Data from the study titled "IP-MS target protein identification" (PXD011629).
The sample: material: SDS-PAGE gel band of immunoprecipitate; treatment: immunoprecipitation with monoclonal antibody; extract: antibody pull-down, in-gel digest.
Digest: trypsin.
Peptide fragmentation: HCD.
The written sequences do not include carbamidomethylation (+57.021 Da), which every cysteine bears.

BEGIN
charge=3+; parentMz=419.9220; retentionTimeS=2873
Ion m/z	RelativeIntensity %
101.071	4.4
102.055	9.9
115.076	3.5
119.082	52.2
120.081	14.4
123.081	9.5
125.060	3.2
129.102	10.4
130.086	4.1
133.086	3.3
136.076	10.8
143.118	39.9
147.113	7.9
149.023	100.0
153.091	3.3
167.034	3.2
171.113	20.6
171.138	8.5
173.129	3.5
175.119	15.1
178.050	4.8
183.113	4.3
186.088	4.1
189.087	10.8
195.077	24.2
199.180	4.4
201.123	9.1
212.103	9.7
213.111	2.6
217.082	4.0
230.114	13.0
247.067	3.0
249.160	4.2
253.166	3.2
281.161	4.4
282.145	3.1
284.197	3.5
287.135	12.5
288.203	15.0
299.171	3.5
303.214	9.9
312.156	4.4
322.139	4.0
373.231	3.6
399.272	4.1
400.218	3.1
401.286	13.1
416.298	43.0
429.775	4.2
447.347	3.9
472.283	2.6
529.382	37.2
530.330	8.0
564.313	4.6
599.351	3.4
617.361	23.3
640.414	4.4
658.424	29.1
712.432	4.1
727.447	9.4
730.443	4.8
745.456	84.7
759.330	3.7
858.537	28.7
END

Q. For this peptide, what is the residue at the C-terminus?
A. Residue: lysine (K).

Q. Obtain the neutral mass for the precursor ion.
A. It comes to 1256.744 Da, via (m/z − 1.00728) × 3.

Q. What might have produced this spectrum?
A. TQGLLSEILRK, 0.99

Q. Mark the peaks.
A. y1 +K 147.113 | y2 +R 303.214 | y3 +L 416.298 | y4 +I 529.382 | y5 +E 658.424 | y6 +S 745.456 | y6++ 373.231 | y7 +L 858.537 | y7++ 429.775 | b2 +TQ 230.114 | b3 +G 287.135 | b4 +L 400.218 | y1-H2O 129.102 | y1-NH3 130.086 | y3-NH3 399.272 | y5-H2O 640.414 | y6-H2O 727.447 | b2-H2O 212.103 | int(GLL) 284.197 | int(QGL) 299.171 | Imm-Q 101.071 | Imm-E 102.055

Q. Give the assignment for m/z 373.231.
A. m/z 373.231 = y6++; the last 6 residues (SEILRK), charge 2+.